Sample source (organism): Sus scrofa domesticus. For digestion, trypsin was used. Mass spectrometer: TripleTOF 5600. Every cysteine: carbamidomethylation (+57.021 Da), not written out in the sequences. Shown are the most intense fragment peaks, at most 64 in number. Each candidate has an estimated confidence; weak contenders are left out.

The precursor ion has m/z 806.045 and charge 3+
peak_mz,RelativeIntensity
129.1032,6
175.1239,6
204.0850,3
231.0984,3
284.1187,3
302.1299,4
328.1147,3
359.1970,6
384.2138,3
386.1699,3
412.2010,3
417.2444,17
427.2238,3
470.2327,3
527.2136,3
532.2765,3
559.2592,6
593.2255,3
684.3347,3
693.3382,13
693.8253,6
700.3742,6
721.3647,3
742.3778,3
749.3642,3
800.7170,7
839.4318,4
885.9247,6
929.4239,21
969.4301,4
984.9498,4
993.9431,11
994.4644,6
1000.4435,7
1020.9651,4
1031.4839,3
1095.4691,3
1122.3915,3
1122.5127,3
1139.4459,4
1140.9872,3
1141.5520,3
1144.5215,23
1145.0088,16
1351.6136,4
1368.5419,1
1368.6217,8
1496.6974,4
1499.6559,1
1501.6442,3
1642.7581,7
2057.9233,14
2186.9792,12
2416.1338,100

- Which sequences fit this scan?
  KTEAESQEQPSANCRPADLER
Assignment confidence: confident

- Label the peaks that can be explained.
  417.2444: y3+ | 532.2765: y4+ | 700.3742: y6+ | 693.3382: y12++ | 1642.7581: y14+ | 885.9247: y15++ | 929.4239: y16++ | 993.9431: y17++ | 2057.9233: y18+ | 2186.9792: y19+ | 1144.5215: y20++ | 359.1970: b3+ | 1031.4839: b9+ | 1000.4435: b18++ | 839.4318: y7-NH3+ | 1368.6217: y12-NH3+ | 684.3347: y12-H2O++ | 1496.6974: y13-NH3+ | 984.9498: y17-H2O++ | 1020.9651: y18-NH3++ | 2416.1338: precursor+ | 231.0984: int TE | 386.1699: int QEQ

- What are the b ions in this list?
  b3, b9 and b18.

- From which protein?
  Zonadhesin (ZAN, Q28983), residues 1756 to 1776; the same sequence is also encoded elsewhere (other genes: 8).

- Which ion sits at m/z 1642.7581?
  The peak at m/z 1642.7581 is y14+: the last 14 residues (EQPSANCRPADLER), charge 1+.